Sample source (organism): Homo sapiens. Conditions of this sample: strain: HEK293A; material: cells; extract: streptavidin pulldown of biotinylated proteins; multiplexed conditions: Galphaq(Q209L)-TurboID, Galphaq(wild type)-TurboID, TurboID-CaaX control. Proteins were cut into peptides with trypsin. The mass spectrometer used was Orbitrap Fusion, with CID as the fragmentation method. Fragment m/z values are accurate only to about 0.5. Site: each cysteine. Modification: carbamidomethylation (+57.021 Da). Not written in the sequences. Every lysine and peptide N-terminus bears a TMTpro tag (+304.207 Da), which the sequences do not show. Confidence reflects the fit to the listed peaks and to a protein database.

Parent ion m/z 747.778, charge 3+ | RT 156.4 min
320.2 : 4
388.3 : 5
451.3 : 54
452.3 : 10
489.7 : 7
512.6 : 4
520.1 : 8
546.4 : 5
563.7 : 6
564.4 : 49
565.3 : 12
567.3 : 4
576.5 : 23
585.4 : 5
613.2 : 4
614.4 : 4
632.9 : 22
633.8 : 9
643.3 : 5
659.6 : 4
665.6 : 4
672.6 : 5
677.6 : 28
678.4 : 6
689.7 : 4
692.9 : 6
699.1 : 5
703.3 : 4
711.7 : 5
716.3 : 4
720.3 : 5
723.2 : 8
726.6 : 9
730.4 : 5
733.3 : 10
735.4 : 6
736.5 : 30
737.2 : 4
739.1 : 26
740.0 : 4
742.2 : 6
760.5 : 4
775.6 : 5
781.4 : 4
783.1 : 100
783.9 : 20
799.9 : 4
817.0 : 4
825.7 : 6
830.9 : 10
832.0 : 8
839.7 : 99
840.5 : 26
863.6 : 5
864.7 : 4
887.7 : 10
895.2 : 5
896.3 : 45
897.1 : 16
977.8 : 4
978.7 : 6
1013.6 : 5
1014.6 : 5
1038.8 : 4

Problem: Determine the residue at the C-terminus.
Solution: Lysine (K)

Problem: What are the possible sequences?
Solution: FDAISAELLNWILK, near certain

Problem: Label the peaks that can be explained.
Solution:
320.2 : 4 [?]
388.3 : 5 [?]
451.3 : 54 [y1]
452.3 : 10 [?]
489.7 : 7 [?]
512.6 : 4 [?]
520.1 : 8 [?]
546.4 : 5 [?]
563.7 : 6 [?]
564.4 : 49 [y2]
565.3 : 12 [y2 M+1]
567.3 : 4 [b2]
576.5 : 23 [b8 2+]
585.4 : 5 [?]
613.2 : 4 [?]
614.4 : 4 [?]
632.9 : 22 [b9 2+]
633.8 : 9 [?]
643.3 : 5 [?]
659.6 : 4 [?]
665.6 : 4 [?]
672.6 : 5 [?]
677.6 : 28 [y3]
678.4 : 6 [y3 M+1]
689.7 : 4 [?]
692.9 : 6 [?]
699.1 : 5 [?]
703.3 : 4 [?]
711.7 : 5 [?]
716.3 : 4 [?]
720.3 : 5 [?]
723.2 : 8 [?]
726.6 : 9 [?]
730.4 : 5 [?]
733.3 : 10 [?]
735.4 : 6 [?]
736.5 : 30 [?]
737.2 : 4 [?]
739.1 : 26 [?]
740.0 : 4 [?]
742.2 : 6 [?]
760.5 : 4 [?]
775.6 : 5 [?]
781.4 : 4 [?]
783.1 : 100 [b11 2+]
783.9 : 20 [?]
799.9 : 4 [?]
817.0 : 4 [?]
825.7 : 6 [?]
830.9 : 10 [b12-H2O 2+ or b12-NH3 2+]
832.0 : 8 [?]
839.7 : 99 [b12 2+]
840.5 : 26 [?]
863.6 : 5 [y4]
864.7 : 4 [y4 M+1]
887.7 : 10 [?]
895.2 : 5 [?]
896.3 : 45 [b13 2+]
897.1 : 16 [?]
977.8 : 4 [y5]
978.7 : 6 [?]
1013.6 : 5 [?]
1014.6 : 5 [?]
1038.8 : 4 [?]